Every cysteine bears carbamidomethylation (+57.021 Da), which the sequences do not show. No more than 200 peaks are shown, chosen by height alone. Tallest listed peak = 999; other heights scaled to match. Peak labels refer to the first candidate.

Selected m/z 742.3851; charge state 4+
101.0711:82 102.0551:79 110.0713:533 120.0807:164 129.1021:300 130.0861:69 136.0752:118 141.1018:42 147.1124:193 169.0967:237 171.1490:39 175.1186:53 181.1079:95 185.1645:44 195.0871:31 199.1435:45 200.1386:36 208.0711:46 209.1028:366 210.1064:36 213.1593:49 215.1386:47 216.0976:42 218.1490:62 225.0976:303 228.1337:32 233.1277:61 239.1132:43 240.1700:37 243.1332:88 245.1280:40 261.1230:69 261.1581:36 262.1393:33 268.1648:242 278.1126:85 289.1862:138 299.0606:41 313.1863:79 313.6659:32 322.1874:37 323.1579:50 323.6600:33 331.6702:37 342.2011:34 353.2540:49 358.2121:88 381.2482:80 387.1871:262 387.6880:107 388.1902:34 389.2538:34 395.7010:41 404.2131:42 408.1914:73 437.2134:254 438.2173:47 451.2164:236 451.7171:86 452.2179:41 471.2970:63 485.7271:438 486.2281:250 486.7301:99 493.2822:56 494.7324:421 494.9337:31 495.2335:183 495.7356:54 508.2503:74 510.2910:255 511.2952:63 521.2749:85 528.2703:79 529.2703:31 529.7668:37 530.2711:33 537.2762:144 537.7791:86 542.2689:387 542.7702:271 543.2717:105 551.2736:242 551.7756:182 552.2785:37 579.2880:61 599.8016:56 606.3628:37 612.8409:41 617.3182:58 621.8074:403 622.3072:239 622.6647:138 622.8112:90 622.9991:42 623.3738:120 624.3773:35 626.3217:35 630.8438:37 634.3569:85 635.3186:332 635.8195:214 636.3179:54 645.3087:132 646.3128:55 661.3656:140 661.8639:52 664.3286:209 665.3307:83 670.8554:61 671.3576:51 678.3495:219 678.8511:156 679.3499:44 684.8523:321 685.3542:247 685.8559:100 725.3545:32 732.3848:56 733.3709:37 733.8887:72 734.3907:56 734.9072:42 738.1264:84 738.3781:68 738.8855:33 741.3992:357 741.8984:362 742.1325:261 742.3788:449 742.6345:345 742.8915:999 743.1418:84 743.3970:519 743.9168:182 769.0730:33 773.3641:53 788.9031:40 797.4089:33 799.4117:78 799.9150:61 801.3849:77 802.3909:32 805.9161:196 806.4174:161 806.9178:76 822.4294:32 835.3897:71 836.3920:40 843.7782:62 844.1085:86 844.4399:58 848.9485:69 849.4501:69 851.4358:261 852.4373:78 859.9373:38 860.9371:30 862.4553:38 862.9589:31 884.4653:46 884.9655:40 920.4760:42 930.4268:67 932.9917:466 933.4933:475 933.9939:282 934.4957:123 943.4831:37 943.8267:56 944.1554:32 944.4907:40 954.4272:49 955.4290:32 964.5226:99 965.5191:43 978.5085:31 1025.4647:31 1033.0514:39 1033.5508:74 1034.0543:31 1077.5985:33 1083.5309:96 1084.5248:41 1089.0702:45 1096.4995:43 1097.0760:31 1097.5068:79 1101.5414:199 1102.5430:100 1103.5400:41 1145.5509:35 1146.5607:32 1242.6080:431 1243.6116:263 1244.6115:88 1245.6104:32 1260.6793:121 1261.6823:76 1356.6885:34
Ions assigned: 147.1124 (y1 +K), 218.1490 (y2 +A), 289.1862 (y3 +A), 404.2131 (y4 +D), 664.3286 (y6 +PY), 801.3849 (y7 +H), 930.4268 (y8 +E), 529.7668 (y9 2+ +K), 1145.5509 (y10 +S), 1242.6080 (y11 +P), 621.8074 (y11 2+), 678.3495 (y12 2+ +I), 799.4117 (y14 2+ +LE), 848.9485 (y15 2+ +V), 884.4653 (y16 2+ +A), 932.9917 (y17 2+ +P), 1033.0514 (y19 2+ +SI), 1097.0760 (y20 2+ +Q), 843.7782 (y23 3+ +AHQ), 943.4831 (y26 3+ +ALD), 209.1028 (b2 +HA), 322.1874 (b3 +L), 437.2134 (b4 +D), 508.2503 (b5 +A), 645.3087 (b6 +H), 323.1579 (b6 2+), 773.3641 (b7 +Q), 387.1871 (b7 2+), 451.2164 (b8 2+ +Q), 494.7324 (b9 2+ +S), 1101.5414 (b10 +I), 551.2736 (b10 2+), 599.8016 (b11 2+ +P), 635.3186 (b12 2+ +A), 684.8523 (b13 2+ +V), 805.9161 (b15 2+ +LE), 862.4553 (b16 2+ +I), 129.1021 (y1-H2O), 130.0861 (y1-NH3), 200.1386 (y2-H2O), 485.7271 (b9-H2O 2+), 1083.5309 (b10-H2O), 542.2689 (b10-H2O 2+), 732.3848 (b14-H2O 2+), 797.4089 (b15-NH3 2+), 181.1079 (a2), 617.3182 (a6), 742.1325 (parent 4+), 141.1018 (internal PA-CO), 169.0967 (internal PA), 185.1645 (internal VL-CO), 213.1593 (internal VL), 215.1386 (internal LE-CO), 216.0976 (internal QS), 233.1277 (internal PY-CO), 243.1332 (internal LE), 261.1230 (internal PY), 268.1648 (internal PAV), 313.1863 (internal PSK), 342.2011 (internal VLE), 381.2482 (internal IPAV), 510.2910 (internal PAVLE), 579.2880 (internal PSKEH), 623.3738 (internal PAVLEI), 101.0711 (imm. Q), 102.0551 (imm. E), 110.0713 (imm. H), 136.0752 (imm. Y), 210.1064 (b2 13C), 323.6600 (b6 2+ 13C), 387.6880 (b7 2+ 13C), 388.1902 (b7 2+ 13C2), 438.2173 (b4 13C), 451.7171 (b8 2+ 13C), 452.2179 (b8 2+ 13C2), 486.2281 (b9-H2O 2+ 13C), 486.7301 (b9-H2O 2+ 13C2), 495.2335 (b9 2+ 13C), 495.7356 (b9 2+ 13C2), 511.2952 (internal PAVLE 13C), 530.2711 (y9 2+ 13C), 542.7702 (b10-H2O 2+ 13C), 543.2717 (b10-H2O 2+ 13C2), 551.7756 (b10 2+ 13C), 552.2785 (b10 2+ 13C2), 622.3072 (y11 2+ 13C), 622.8112 (y11 2+ 13C2), 624.3773 (internal PAVLEI 13C), 635.8195 (b12 2+ 13C), 636.3179 (b12 2+ 13C2), 646.3128 (b6 13C), 665.3307 (y6 13C), 678.8511 (y12 2+ 13C), 679.3499 (y12 2+ 13C2), 685.3542 (b13 2+ 13C), 685.8559 (b13 2+ 13C2), 742.3788 (parent 4+ 13C), 742.6345 (parent 4+ 13C2), 742.8915 (parent 4+ 13C3), 799.9150 (y14 2+ 13C), 802.3909 (y7 13C), 806.4174 (b15 2+ 13C), 806.9178 (b15 2+ 13C2), 844.1085 (y23 3+ 13C), 844.4399 (y23 3+ 13C2), 849.4501 (y15 2+ 13C), 862.9589 (b16 2+ 13C), 884.9655 (y16 2+ 13C), 933.4933 (y17 2+ 13C), 933.9939 (y17 2+ 13C2), 934.4957 (y17 2+ 13C3), 1033.5508 (y19 2+ 13C), 1034.0543 (y19 2+ 13C2), 1084.5248 (b10-H2O 13C), 1102.5430 (b10 13C), 1103.5400 (b10 13C2), 1146.5607 (y10 13C), 1243.6116 (y11 13C), 1244.6115 (y11 13C2), 1245.6104 (y11 13C3)
Rank 1: HALDAHQQSIPAVLEIPSKEHPYDAAK via the M+1 peak
Est. probability: 90%
Theoretical neutral mass: 2964.5094 Da
Explained intensity: 74%
Backbone bonds with an ion: 24 of 26
From protein: V-type proton ATPase subunit F (ATP6V1F, Q16864)
Species: Homo sapiens
Measured neutral mass: 2965.511 Da (M+1 peak)
Order not fixed by the main ion series: L14-E15, P22-Y23

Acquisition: Species of origin: Homo sapiens. Experimental condition: method: strong cation exchange fractionation; extract: strong cation exchange peptide fraction; fraction: SCX fraction X. Cleavage enzyme: trypsin. Method used for fragmentation: HCD.